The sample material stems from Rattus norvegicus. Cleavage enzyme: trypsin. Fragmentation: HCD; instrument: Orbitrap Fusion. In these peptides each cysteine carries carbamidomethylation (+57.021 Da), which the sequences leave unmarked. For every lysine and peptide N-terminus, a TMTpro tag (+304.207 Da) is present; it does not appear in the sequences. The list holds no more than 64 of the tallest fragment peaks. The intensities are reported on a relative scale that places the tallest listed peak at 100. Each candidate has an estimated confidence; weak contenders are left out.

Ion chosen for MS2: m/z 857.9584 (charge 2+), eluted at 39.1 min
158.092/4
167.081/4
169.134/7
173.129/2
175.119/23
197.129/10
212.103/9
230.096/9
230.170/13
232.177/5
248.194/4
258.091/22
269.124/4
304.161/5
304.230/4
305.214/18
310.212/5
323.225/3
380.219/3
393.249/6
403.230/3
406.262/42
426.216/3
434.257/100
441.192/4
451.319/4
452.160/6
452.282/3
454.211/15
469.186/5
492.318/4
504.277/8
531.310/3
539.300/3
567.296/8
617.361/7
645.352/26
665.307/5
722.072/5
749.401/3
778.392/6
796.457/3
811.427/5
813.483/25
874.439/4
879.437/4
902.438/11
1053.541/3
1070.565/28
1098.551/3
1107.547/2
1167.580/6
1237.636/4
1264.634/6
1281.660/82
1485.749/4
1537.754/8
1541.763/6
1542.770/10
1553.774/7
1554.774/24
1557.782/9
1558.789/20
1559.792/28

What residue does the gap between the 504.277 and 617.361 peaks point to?
Observed 113.084, residue mass 113.084, matched to leucine or isoleucine (L/I).

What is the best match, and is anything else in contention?
EPNPCPVITVER 0.99

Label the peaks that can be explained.
y1-NH3 (158.092), PV-CO internal (169.134), y1 (175.119), PV internal (197.129), PN internal (212.103), PC-CO internal (230.096), PC internal (258.091), y2 (304.161), intact tag (305.214), PVI internal (310.212), y3 (403.230), a1 (406.262), b1 (434.257), PCPV internal (454.211), PNPC internal (469.186), y4 (504.277), b2 (531.310), PCPVI internal (567.296), y5 (617.361), b3 (645.352), PNPCPV internal (665.307), y7-NH3 (796.457), y7 (813.483), a5 (874.439), b5 (902.438), y9-NH3 (1053.541), y9 (1070.565), b7 (1098.551), y10-NH3 (1167.580), y11-NH3 (1264.634), y11 (1281.660)

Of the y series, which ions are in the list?
y1, y2, y3, y4, y5, y7, y9 and y11.

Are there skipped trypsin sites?
Zero.

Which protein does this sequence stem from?
RCG55996 (rCG_55996, A6IAZ6), residues 522 to 533; number of other genes with the same peptide: 1.

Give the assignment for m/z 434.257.
That's b1 at m/z 434.257, in other words the first residue (E), charge 1+.